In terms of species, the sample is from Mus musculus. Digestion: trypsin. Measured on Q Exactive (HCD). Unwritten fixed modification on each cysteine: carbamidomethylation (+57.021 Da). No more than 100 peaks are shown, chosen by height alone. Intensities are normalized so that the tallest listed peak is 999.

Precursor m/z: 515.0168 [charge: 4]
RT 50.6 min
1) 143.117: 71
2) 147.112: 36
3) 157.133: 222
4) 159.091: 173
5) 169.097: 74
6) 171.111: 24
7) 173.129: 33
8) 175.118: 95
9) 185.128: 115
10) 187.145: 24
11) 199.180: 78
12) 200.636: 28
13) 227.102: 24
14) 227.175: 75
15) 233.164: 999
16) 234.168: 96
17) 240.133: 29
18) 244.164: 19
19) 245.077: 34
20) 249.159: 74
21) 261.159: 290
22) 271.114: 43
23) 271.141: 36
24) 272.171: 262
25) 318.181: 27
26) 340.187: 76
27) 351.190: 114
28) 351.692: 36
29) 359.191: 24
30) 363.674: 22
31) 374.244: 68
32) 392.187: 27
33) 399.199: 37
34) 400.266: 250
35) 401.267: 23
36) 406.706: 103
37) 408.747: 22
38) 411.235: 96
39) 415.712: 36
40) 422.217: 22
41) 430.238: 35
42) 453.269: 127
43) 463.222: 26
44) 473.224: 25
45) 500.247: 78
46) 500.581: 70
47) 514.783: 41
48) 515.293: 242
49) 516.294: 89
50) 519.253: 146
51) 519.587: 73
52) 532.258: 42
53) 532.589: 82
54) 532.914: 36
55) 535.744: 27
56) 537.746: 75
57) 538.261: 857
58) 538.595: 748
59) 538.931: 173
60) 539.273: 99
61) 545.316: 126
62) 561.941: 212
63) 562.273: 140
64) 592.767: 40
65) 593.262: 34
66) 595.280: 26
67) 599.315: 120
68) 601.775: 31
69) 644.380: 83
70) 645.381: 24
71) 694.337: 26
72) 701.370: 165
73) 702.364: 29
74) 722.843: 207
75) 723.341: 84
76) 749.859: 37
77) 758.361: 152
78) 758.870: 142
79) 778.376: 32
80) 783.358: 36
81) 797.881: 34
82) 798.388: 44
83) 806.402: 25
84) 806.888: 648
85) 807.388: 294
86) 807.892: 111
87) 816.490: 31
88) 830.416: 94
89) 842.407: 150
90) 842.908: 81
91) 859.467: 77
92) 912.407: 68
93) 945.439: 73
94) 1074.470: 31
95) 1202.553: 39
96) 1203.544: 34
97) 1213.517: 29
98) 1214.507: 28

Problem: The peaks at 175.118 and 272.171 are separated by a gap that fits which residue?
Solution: A gap of 97.053 fits proline (P), residue mass 97.053.

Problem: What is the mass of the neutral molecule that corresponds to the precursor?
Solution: Applying (m/z − 1.00728) × 4 yields 2056.038 Da.

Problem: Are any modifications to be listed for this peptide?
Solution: Yes, the peptide carries a diglycine remnant of ubiquitin on K7.

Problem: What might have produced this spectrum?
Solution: FILAPAK[+114.0429]QEDEWDKPR (0.99)

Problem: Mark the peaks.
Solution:
- 157.133: internal LA-CO
- 159.091: immonium W
- 169.097: internal AP
- 175.118: y1
- 185.128: internal LA
- 199.180: internal IL-CO
- 200.636: y3²⁺
- 227.175: internal IL
- 233.164: a2
- 234.168: a2 iso1
- 240.133: internal APA
- 245.077: internal ED
- 261.159: b2
- 272.171: y2
- 351.190: y5²⁺
- 351.692: y5²⁺ iso1
- 374.244: b3
- 400.266: y3
- 401.267: y3 iso1
- 406.706: y6-H2O²⁺
- 411.235: internal PAK[+114.0429]
- 415.712: y6²⁺
- 473.224: y7²⁺
- 500.247: internal K[+114.0429]QE
- 537.746: y8²⁺
- 538.261: y12³⁺
- 538.595: y12³⁺ iso1
- 538.931: y12³⁺ iso2
- 561.941: y13³⁺
- 562.273: y13³⁺ iso1
- 592.767: y9-H2O²⁺
- 601.775: y9²⁺
- 701.370: y5
- 722.843: y10²⁺
- 723.341: y10²⁺ iso1
- 758.361: y11²⁺
- 758.870: y11²⁺ iso1
- 783.358: internal PAK[+114.0429]QED
- 797.881: y12-H2O²⁺
- 798.388: y12-H2O²⁺ iso1
- 806.888: y12²⁺
- 807.388: y12²⁺ iso1
- 807.892: y12²⁺ iso2
- 830.416: y6
- 842.407: y13²⁺
- 842.908: y13²⁺ iso1
- 945.439: y7

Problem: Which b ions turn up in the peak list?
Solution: b2 and b3.